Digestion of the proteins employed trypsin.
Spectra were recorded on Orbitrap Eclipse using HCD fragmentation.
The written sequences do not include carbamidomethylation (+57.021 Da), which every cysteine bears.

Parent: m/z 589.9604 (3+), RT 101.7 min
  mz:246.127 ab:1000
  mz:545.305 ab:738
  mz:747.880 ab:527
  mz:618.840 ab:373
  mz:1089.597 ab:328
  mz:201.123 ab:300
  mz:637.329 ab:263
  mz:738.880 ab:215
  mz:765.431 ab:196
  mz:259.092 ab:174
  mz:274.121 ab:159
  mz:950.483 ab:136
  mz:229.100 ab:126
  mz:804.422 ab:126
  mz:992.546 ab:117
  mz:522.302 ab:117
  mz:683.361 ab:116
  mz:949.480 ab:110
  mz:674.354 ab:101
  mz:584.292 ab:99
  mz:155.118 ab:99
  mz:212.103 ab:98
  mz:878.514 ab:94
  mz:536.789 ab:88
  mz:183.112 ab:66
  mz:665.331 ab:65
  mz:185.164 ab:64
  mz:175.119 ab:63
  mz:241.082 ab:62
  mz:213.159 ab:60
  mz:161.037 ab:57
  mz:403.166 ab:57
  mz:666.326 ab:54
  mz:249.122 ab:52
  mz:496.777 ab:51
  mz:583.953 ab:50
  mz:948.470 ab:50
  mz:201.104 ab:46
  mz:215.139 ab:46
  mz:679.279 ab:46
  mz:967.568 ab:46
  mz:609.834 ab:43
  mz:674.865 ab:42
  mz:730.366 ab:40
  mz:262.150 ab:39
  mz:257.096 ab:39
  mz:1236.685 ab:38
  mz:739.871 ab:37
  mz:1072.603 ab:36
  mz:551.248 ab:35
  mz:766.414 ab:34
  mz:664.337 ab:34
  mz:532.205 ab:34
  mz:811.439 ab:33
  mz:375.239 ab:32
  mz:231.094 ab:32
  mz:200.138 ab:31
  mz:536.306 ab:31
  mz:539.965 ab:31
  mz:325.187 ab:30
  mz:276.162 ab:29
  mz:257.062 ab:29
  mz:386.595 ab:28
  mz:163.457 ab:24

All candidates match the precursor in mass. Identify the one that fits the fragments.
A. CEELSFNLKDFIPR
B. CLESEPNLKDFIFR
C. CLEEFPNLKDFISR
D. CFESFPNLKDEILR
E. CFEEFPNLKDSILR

Option: C; peptide: CLEEFPNLKDFISR. Matched b and y ions stand at 5 for A, 6 for B, 20 for C, 2 for D and 2 for E.

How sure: almost certain, 99%
Peak assignments:
a2: 246.127
y9²⁺: 545.305
y12²⁺: 747.880
y10²⁺: 618.840
y9: 1089.597
IS internal: 201.123
y5: 637.329
y12-H2O²⁺: 738.880
y6: 765.431
EE internal: 259.092
b2: 274.121
y13²⁺: 804.422
y8: 992.546
y4: 522.302
y11²⁺: 683.361
y11-H2O²⁺: 674.354
prec-NH3³⁺: 584.292
PN internal: 212.103
y7: 878.514
y9-NH3²⁺: 536.789
IS-H2O internal: 183.112
y1: 175.119
EE-H2O internal: 241.082
b3: 403.166
y8²⁺: 496.777
prec-H2O³⁺: 583.953
b5: 679.279
y10-H2O²⁺: 609.834
y2: 262.150
y10: 1236.685
b4: 532.205
y3: 375.239
y9-H2O²⁺: 536.306
PNL internal: 325.187